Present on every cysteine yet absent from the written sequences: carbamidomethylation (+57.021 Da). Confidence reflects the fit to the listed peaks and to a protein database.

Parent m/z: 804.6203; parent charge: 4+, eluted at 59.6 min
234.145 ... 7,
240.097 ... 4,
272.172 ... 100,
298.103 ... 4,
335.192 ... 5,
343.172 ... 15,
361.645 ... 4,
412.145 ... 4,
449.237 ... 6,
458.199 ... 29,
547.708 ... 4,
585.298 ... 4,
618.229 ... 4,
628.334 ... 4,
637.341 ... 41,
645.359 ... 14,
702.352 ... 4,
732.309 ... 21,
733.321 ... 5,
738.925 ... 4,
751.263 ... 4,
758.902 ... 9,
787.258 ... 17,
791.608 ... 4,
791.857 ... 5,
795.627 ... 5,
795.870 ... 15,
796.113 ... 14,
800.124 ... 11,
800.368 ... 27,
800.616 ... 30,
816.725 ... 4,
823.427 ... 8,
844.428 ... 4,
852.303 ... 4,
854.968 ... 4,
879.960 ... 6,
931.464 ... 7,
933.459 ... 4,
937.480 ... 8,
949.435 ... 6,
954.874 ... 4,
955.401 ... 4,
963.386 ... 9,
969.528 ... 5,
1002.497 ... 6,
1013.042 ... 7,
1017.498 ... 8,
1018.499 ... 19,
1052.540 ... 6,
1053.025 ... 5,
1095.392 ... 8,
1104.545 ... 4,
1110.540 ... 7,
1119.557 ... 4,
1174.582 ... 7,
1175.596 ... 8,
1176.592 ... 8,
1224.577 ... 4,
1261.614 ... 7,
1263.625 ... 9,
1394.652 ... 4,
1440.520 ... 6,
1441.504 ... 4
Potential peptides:
1. QGEDNSHTQDTEDLEKDTREELPVNTSK: 0.90
Elemental formula: C129H207N39O57; Precursor mass error: +0.7 ppm; Share of listed intensity explained: 37%; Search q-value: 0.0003; Order taken from the database: Q1-H7, T8-D10, T11-E12, K16-D17, T18-L22, P23-V24, S27-K28
Marked peaks:
234.145 ... 7 <y2+>,
240.097 ... 4 <?>,
272.172 ... 100 <?>,
298.103 ... 4 <b3-NH3+>,
335.192 ... 5 <y3+>,
343.172 ... 15 <?>,
361.645 ... 4 <?>,
412.145 ... 4 <b4-H2O+>,
449.237 ... 6 <y4+>,
458.199 ... 29 <?>,
547.708 ... 4 <b10-H2O++>,
585.298 ... 4 <?>,
618.229 ... 4 <?>,
628.334 ... 4 <y6-NH3+>,
637.341 ... 41 <y11++>,
645.359 ... 14 <y6+>,
702.352 ... 4 <?>,
732.309 ... 21 <?>,
733.321 ... 5 <?>,
738.925 ... 4 <?>,
751.263 ... 4 <b7-NH3+>,
758.902 ... 9 <y13++>,
787.258 ... 17 <?>,
791.608 ... 4 <?>,
791.857 ... 5 <?>,
795.627 ... 5 <?>,
795.870 ... 15 <?>,
796.113 ... 14 <?>,
800.124 ... 11 <prec-H2O++++>,
800.368 ... 27 <prec-NH3++++>,
800.616 ... 30 <prec-NH3++++ isotope>,
816.725 ... 4 <y21+++>,
823.427 ... 8 <y14++>,
844.428 ... 4 <?>,
852.303 ... 4 <b8-NH3+>,
854.968 ... 4 <?>,
879.960 ... 6 <y15++>,
931.464 ... 7 <?>,
933.459 ... 4 <?>,
937.480 ... 8 <y16++>,
949.435 ... 6 <?>,
954.874 ... 4 <?>,
955.401 ... 4 <?>,
963.386 ... 9 <b17-NH3++>,
969.528 ... 5 <?>,
1002.497 ... 6 <?>,
1013.042 ... 7 <?>,
1017.498 ... 8 <?>,
1018.499 ... 19 <?>,
1052.540 ... 6 <y18++>,
1053.025 ... 5 <?>,
1095.392 ... 8 <b10-NH3+>,
1104.545 ... 4 <?>,
1110.540 ... 7 <?>,
1119.557 ... 4 <?>,
1174.582 ... 7 <?>,
1175.596 ... 8 <?>,
1176.592 ... 8 <?>,
1224.577 ... 4 <y21++>,
1261.614 ... 7 <?>,
1263.625 ... 9 <?>,
1394.652 ... 4 <?>,
1440.520 ... 6 <b13-NH3+>,
1441.504 ... 4 <?>

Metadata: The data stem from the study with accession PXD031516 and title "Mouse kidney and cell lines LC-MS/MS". Material from Mus musculus was analysed. Sample conditions: genotype: wild type. The digesting enzyme was trypsin. Which fragmentation method? HCD.